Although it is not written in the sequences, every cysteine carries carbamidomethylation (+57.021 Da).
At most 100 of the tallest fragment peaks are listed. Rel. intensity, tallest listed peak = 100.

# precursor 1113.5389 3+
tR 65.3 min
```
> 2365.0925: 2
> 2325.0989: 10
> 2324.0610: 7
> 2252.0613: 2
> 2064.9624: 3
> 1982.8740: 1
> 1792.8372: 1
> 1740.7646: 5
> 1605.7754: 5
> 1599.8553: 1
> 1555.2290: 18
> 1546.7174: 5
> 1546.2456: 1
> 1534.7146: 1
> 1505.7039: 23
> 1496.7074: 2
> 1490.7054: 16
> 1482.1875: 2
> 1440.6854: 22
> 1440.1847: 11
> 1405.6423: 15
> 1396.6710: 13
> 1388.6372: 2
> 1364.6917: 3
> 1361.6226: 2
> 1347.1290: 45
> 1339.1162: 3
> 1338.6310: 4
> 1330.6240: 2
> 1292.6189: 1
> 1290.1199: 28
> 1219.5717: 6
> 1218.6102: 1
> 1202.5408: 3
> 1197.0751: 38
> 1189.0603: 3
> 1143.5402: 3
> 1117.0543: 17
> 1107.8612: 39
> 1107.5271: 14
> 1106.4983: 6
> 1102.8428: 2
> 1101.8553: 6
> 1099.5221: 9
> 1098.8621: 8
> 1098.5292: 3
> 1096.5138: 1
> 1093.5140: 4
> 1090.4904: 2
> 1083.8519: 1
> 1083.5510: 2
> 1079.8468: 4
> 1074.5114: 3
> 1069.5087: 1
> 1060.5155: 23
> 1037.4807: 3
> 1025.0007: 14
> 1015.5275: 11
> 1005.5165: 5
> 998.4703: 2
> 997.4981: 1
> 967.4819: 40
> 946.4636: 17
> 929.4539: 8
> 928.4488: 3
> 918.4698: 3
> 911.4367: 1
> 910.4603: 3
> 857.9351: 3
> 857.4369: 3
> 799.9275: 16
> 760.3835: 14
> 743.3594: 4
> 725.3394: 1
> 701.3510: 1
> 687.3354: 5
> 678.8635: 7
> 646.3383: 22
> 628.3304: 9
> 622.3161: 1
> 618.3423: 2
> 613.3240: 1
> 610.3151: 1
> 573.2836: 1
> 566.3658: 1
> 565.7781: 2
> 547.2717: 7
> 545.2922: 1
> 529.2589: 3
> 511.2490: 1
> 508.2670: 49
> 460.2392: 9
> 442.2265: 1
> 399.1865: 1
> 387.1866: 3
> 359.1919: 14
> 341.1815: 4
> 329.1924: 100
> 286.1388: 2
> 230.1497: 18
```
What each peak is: b2 (230.1497), internal LDG (286.1388), y3 (329.1924), b3-H2O (341.1815), b3 (359.1919), internal LDGT (387.1866), b4-H2O (442.2265), b4 (460.2392), y10²⁺ (508.2670), b5-H2O (529.2589), b5 (547.2717), y11²⁺ (565.7781), y12-H2O²⁺ (613.3240), a6 (618.3423), y12²⁺ (622.3161), b6-H2O (628.3304), b6 (646.3383), y13²⁺ (678.8635), y7 (701.3510), b7-NH3 (743.3594), b7 (760.3835), y15²⁺ (799.9275), y16²⁺ (857.4369), y16²⁺ M+1 (857.9351), a8 (918.4698), b8-H2O (928.4488), b8 (946.4636), y18²⁺ (967.4819), y10 (1015.5275), y19²⁺ (1025.0007), y20²⁺ (1060.5155), y29³⁺ (1079.8468), b19-NH3²⁺ (1096.5138), b9 (1106.4983), parent-H2O³⁺ (1107.5271), parent-NH3³⁺ (1107.8612), y21²⁺ (1117.0543), y22²⁺ (1197.0751), b10-NH3 (1202.5408), b10 (1219.5717), y23²⁺ (1290.1199), y24-NH3²⁺ (1338.6310), b24-H2O²⁺ (1339.1162), y24²⁺ (1347.1290), y25²⁺ (1396.6710), b12 (1405.6423), y26²⁺ (1440.1847), y26²⁺ M+1 (1440.6854), y27-NH3²⁺ (1482.1875), y27²⁺ (1490.7054), b27-H2O²⁺ (1496.7074), b27²⁺ (1505.7039), y28-NH3²⁺ (1546.7174), y28²⁺ (1555.2290), b15 (1740.7646), b17 (1982.8740), b20 (2324.0610)
Top hit: TKETSVNWCLADGYDLEILDGTRGTVDGPR
Posterior probability: 99%
Elemental formula: C142H224N40O51S | Bonds covered: 20 of 29 | Observed mass: 3337.595 Da | Order not shown by the fragments: G13-Y14, L16-E17, G21-R23, G24-D27, G28-R30

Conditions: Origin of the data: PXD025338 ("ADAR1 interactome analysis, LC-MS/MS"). Biological source: Homo sapiens. The sample: strain: HEK-293T; material: cells. Cleavage enzyme: trypsin. Mass spectrometer: Q Exactive. Fragmentation method: HCD.